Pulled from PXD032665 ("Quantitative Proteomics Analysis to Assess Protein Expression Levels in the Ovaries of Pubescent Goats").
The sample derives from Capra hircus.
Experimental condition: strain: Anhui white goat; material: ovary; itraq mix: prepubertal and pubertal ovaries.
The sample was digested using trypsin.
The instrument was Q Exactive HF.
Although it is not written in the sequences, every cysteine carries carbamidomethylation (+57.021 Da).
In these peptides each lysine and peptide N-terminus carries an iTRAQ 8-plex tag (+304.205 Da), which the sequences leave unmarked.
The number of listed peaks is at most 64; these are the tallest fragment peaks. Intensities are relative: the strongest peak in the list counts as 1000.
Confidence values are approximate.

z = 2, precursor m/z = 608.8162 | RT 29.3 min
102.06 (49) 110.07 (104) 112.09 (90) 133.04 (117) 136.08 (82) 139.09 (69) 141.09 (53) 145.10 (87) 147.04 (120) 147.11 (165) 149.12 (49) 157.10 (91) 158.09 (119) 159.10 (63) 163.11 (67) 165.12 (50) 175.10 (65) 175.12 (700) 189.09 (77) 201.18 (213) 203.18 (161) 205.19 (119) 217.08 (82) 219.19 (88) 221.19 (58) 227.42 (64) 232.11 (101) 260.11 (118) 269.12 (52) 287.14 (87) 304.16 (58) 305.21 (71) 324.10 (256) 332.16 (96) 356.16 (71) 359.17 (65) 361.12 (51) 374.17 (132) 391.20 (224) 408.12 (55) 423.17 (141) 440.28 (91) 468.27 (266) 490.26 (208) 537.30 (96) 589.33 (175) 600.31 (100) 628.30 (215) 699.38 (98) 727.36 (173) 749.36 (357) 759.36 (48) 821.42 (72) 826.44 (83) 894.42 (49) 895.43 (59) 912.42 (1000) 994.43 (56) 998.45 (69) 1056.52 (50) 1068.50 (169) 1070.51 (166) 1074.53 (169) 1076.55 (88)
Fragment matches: 102.06 [imm E], 112.09 [imm R-NH3], 133.04 [imm C(cam)], 136.08 [imm Y], 158.09 [y1-NH3], 175.12 [y1], 287.14 [y2-NH3], 304.16 [y2], 305.21 [intact tag], 359.17 [internal CVV], 374.17 [y3-NH3], 391.20 [y3], 440.28 [a1], 468.27 [b1], 490.26 [y4], 589.33 [y5], 600.31 [precursor-NH3++], 628.30 [b2], 699.38 [a3], 749.36 [y6], 826.44 [b4]
Top candidate: YCVVSER
How sure: 99%
Could also be: nothing close
PTMs: only the fixed ones
Elemental formula: C45[13C]7H85N14[15N]O16S
Calculated monoisotopic mass: 1215.6225 Da
Precursor error: -3.8 ppm
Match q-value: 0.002
Neutral mass: 1215.618 Da